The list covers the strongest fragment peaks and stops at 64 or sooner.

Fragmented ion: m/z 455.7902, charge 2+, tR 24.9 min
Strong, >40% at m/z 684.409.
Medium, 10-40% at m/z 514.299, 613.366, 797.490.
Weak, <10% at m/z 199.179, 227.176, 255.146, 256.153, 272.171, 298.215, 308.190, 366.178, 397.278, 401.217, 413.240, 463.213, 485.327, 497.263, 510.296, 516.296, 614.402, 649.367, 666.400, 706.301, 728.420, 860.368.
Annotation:
- 272.171: y2 +PR
- 401.217: y3 +E
- 514.299: y4 +L
- 613.366: y5 +V
- 684.409: y6 +A
- 797.490: y7 +I
- 227.176: b2 +II
- 298.215: b3 +A
- 397.278: b4 +V
- 255.146: y2-NH3
- 497.263: y4-NH3
- 666.400: y6-H2O
- 199.179: a2
- 413.240: internal-AVLE
Top hit: IIAVLEPR
Confidence in the match: firm, 99%
Alternative assignments: none in contention
Molecular formula: C42H75N11O11; Calculated monoisotopic mass: 909.5648 Da; Precursor error: +1.2 ppm; Backbone bonds with an ion: 6 of 7; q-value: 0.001; From protein: UDP-N-acetylmuramate--L-alanyl-gamma-D-glutamyl-meso-2,6-diaminoheptandioate ligase (mpl, P37773); Location: 354-361; Precursor neutral mass: 909.566 Da

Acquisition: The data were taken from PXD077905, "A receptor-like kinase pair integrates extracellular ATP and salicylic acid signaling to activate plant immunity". Derived from Escherichia coli. Recorded for this sample: material: recombinant protein gel band from in vitro kinase reaction; extract: in-gel trypsin digest. The protease used was trypsin. The experiment used timsTOF Pro 2 as its mass spectrometer.